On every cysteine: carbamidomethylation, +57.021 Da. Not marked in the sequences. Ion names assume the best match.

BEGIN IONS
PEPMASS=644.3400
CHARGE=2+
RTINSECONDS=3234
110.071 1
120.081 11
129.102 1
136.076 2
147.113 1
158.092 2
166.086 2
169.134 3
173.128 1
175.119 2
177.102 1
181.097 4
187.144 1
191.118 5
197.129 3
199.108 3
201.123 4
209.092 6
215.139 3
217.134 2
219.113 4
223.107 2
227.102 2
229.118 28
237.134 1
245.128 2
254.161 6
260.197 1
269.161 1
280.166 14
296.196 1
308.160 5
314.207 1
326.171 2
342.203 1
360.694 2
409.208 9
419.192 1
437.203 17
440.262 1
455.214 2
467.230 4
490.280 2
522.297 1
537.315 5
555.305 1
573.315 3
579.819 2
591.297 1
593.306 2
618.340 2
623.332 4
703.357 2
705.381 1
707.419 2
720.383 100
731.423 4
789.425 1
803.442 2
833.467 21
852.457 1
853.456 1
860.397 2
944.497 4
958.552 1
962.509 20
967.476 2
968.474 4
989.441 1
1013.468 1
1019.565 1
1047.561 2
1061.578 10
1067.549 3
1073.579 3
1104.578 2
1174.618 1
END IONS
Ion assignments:
120.081  imm(F)
166.086  y1
169.134  internal PV-CO
197.129  internal PV
199.108  a2
201.123  internal VE-CO
209.092  b2-H2O
217.134  internal PF-CO
223.107  y2
227.102  b2
229.118  internal VE
245.128  internal PF
254.161  internal PR
308.160  b3-H2O
326.171  b3
342.203  internal VEI
360.694  y6²⁺
437.203  b4-H2O
455.214  b4
467.230  y4
555.305  internal PRPFG
579.819  y10²⁺
623.332  y5
703.357  y6-NH3
720.383  y6
803.442  b7-H2O
833.467  y7
944.497  y8-H2O
962.509  y8
1047.561  b9-H2O
1061.578  y9
1104.578  b10-H2O
Sequences that fit:
1. EPVEIPRPFGF (confidence 0.99)
Mods: none | Calculated mass: 1286.6659 Da | Precursor neutral mass: 1286.665 Da

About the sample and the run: Source species: Homo sapiens. Fragmentation technique: HCD.